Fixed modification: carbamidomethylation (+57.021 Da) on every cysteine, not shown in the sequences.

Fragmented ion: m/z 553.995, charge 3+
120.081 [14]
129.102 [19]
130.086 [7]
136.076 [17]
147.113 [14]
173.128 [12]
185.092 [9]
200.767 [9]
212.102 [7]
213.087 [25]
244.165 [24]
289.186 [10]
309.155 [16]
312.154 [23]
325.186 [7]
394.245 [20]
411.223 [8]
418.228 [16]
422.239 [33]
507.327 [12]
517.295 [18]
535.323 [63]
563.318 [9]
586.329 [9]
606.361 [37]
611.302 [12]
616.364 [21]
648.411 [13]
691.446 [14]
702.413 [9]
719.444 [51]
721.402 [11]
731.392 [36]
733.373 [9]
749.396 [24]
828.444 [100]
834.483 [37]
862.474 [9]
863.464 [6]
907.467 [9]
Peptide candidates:
1. LPPNIIAIPDVVEAAK (very high)
Formula: C77H130N18O22; Explained intensity: 75%; Bonds covered: 11 of 15; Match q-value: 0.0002; Neutral mass: 1658.963 Da
Fragment ions: 147.113 [y_1 +K], 289.186 [y_3 +AA], 418.228 [y_4 +E], 517.295 [y_5 +V], 616.364 [y_6 +V], 731.392 [y_7 +D], 828.444 [y_8 +P], 422.239 [b_4], 535.323 [b_5 +I], 648.411 [b_6 +I], 719.444 [b_7 +A], 129.102 [y_1-H2O], 130.086 [y_1-NH3], 702.413 [b_7-NH3], 394.245 [a_4], 507.327 [a_5], 691.446 [a_7], 185.092 [internal PD-CO], 212.102 [internal PN], 213.087 [internal PD], 309.155 [internal PPN], 312.154 [internal PDV], 325.186 [internal PNI], 411.223 [internal PDVV], 606.361 [internal PPNIIA], 611.302 [internal PDVVEA]

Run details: Sample: Apis mellifera. Digestion of the proteins employed trypsin. Instrument = Q Exactive.